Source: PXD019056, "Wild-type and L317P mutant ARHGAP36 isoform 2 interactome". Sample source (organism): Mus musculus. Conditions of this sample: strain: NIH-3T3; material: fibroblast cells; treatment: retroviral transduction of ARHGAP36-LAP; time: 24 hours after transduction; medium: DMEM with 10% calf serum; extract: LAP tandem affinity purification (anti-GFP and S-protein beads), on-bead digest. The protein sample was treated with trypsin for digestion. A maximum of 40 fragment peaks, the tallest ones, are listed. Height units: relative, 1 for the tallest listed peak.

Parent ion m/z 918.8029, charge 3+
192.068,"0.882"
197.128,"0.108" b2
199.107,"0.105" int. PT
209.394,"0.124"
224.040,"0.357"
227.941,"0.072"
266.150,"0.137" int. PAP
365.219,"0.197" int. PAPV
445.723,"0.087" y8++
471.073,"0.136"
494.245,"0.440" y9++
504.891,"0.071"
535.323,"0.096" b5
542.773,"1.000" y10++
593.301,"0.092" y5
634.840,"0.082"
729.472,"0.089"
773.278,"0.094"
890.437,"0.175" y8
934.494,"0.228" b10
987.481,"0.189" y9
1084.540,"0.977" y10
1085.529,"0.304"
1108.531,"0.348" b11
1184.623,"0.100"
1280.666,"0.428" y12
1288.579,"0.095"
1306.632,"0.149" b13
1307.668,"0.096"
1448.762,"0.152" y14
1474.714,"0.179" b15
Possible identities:
1. VPPLQSSGPAC(+71.04)PTPAPVPPPEAPSSFR	probable
Matched intensity: 67%
Bonds covered: 10 of 26
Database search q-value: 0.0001
Organism: Mus musculus
Measured neutral mass: 2753.387 Da
Order not shown by the fragments: V1-P2, P3-Q5, S6-A10, P12-T13, P14-A15, P16-V17, P20-A22, P23-R27